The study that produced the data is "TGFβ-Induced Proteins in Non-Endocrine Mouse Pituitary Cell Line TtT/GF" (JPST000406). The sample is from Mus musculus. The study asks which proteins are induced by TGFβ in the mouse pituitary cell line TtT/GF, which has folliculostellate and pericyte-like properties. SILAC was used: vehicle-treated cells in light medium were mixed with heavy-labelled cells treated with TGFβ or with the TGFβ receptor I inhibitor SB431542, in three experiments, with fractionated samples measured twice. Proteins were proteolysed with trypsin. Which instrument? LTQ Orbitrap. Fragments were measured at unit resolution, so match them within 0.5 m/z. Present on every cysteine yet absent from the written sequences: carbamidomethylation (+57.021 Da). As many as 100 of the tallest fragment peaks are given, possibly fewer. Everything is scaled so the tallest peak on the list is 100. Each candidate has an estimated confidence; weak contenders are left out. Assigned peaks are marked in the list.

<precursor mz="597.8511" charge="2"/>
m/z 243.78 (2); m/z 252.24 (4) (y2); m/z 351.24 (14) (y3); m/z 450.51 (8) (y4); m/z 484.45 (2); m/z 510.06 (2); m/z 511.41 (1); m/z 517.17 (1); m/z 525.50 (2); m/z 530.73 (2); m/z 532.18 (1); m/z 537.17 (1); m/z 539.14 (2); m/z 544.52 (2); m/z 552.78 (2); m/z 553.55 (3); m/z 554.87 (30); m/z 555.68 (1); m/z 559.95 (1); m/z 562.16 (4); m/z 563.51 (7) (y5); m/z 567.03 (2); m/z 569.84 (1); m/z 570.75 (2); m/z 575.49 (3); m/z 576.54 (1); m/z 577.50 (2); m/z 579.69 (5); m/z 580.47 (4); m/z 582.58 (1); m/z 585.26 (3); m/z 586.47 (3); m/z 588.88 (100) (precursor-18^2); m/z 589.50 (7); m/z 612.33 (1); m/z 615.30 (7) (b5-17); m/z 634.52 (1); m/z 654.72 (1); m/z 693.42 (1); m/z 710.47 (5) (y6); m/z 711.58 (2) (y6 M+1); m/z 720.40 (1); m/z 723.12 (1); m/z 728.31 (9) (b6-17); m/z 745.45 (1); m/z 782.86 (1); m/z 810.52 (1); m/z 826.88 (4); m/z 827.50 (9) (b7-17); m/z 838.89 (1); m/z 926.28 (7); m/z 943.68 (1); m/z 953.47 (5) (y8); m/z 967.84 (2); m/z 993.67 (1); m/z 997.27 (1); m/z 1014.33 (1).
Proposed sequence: QIDQFLVVAR[Label:13C(6)] (99%)
Mods: a heavy SILAC label on R10; Chemical formula: C48[13C]6H89N15O15; Calculated mass: 1193.6864 Da; Intensity explained: 59%; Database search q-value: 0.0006